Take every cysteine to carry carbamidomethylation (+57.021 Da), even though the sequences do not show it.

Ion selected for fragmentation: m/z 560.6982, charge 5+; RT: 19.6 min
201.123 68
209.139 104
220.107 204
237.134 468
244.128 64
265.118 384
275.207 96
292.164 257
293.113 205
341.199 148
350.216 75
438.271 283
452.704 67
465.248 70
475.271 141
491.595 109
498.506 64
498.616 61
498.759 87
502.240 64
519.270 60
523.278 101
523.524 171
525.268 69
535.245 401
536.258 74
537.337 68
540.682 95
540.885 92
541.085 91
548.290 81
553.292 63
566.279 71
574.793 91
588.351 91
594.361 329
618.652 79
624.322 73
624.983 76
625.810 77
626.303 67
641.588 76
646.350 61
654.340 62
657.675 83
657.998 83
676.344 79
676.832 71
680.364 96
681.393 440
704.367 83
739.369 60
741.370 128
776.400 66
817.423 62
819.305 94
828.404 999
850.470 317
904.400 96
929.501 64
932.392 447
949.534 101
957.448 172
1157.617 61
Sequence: VHLDKAQQNNVEHKVETFSGVYKK selected as M+1
Reliability: good
Elemental formula: C124H196N36O38
Backbone bonds with an ion: 14 of 23
Protein match: Small ribosomal subunit protein eS7 (RPS7, P62081)
Protein positions: 156-179
Organism: Homo sapiens
Stretches of unproven order: K5-N10, E12-K14, V15-E16
Fragment annotation:
ion	m/z
y2	275.21
y3	438.27
y4	537.34
y5	594.36
y6	681.39
y6++	341.20
y8	929.50
y10	1157.62
y13++	776.40
y23^5	540.68
b2	237.13
b3	350.22
b4	465.25
b10++	574.79
b11++	624.32
b17+++	657.68
y14-NH3++	817.42
b10-NH3++	566.28
a2	209.14
int(SGV)	244.13
y23^5 M+1	540.89
y23^5 M+2	541.09

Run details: Sample origin: Homo sapiens. Digestion: trypsin. Precursor fragmentation: HCD.